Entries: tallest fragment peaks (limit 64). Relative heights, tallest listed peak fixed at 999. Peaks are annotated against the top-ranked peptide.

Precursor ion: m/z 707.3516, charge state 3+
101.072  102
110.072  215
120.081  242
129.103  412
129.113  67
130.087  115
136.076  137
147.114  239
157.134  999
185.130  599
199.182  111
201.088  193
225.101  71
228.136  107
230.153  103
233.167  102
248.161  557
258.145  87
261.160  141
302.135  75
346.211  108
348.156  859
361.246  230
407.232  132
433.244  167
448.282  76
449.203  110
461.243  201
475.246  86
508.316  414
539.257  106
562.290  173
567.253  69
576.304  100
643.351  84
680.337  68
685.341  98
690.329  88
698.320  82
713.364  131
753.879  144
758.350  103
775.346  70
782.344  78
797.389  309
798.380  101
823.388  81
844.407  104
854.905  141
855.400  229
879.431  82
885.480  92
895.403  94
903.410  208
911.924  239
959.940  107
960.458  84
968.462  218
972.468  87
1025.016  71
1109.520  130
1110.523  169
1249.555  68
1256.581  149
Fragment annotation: y1 (147.11); y3 (346.21); y4 (475.25); y5 (576.30); y6 (713.36); y7 (844.41); y8 (972.47); y9 (1109.52); y10 (1256.58); y11^2 (685.34); y12^2 (753.88); y13^2 (797.39); y14^2 (854.91); y15^2 (911.92); y16^2 (968.46); y17^2 (1025.02); b2 (185.13); b14^2 (823.39); y1-H2O (129.10); y1-NH3 (130.09); y2-NH3 (258.15); y15-NH3^2 (903.41); y16-NH3^2 (959.94); a2 (157.13); int. EA (201.09); int. SH (225.10); int. LN (228.14); int. LF-CO (233.17); int. LF (261.16); int. TEA (302.14); Imm-Q (101.07); Imm-H (110.07); Imm-F (120.08); y14^2 isotope (855.40); y9 isotope (1110.52)
Proposed peptide: ALLNN[+0.9840]SHLFHQMHTEAQK
Reliability: good
Calculated monoisotopic mass: 2119.0269 Da
Explained intensity: 59%
Backbone bonds with an ion: 16 of 17
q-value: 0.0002
Protein: Dihydrolipoyl dehydrogenase, mitochondrial (LPD1, P09624)
Organism: Saccharomyces cerevisiae

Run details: The sample was sourced from Saccharomyces cerevisiae. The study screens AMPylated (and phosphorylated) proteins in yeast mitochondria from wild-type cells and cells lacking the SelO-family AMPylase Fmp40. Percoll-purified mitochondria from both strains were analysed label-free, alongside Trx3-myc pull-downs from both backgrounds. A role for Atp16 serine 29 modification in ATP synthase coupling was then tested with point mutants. Experimental condition: material: mitochondria; genotype: fmp40 deletion; method: Orbitrap Exploris 480, DDA positive mode. enzyme=trypsin. The data were collected using HCD fragmentation.